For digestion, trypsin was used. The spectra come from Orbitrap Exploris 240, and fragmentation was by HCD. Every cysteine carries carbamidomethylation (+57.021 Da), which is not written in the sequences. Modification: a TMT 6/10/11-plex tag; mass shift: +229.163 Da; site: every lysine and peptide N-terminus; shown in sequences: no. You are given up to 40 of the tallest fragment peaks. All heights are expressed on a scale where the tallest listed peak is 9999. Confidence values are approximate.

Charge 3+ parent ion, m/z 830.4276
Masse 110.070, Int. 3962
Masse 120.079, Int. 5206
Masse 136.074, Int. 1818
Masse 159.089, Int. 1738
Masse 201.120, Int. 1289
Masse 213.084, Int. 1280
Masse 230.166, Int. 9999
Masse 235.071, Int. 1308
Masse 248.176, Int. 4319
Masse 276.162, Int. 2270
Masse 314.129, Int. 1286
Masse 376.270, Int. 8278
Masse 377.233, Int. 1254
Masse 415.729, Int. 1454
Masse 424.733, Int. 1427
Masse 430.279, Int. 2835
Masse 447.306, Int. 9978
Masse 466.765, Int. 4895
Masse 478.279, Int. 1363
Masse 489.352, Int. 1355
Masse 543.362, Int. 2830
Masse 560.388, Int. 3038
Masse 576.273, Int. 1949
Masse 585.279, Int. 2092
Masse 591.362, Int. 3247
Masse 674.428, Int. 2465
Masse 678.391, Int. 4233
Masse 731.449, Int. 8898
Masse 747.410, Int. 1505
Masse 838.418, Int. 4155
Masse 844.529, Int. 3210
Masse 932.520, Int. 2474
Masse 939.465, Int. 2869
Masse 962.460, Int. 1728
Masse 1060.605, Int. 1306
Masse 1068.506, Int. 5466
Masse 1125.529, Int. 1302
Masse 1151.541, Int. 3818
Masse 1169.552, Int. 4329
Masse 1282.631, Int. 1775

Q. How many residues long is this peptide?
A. 18 residues in total.

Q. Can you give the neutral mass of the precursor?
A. Evaluating 3 × (m/z − 1.00728) gives 2488.261 Da.

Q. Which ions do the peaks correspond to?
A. 120.079 is imm. F | 201.120 is int LS | 230.166 is whole tag | 235.071 is int M[+15.9949]S | 376.270 is y1 | 377.233 is b1 | 430.279 is y2-NH3 | 447.306 is y2 | 478.279 is b2 | 543.362 is y3-NH3 | 560.388 is y3 | 591.362 is b3 | 674.428 is y4 | 678.391 is b4 | 731.449 is y5 | 838.418 is b5 | 844.529 is y6 | 939.465 is b6 | 1060.605 is y8 | 1068.506 is b7 | 1151.541 is b8-H2O | 1169.552 is b8 | 1282.631 is b9

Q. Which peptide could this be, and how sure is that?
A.
1. FTLSCTETLM[+15.9949]SELGNIAK (prob. 0.99)

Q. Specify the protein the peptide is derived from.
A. Guanine deaminase (Gda, Q9R111), residues 214 to 231.

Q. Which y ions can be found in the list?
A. y1, y2, y3, y4, y5, y6 and y8.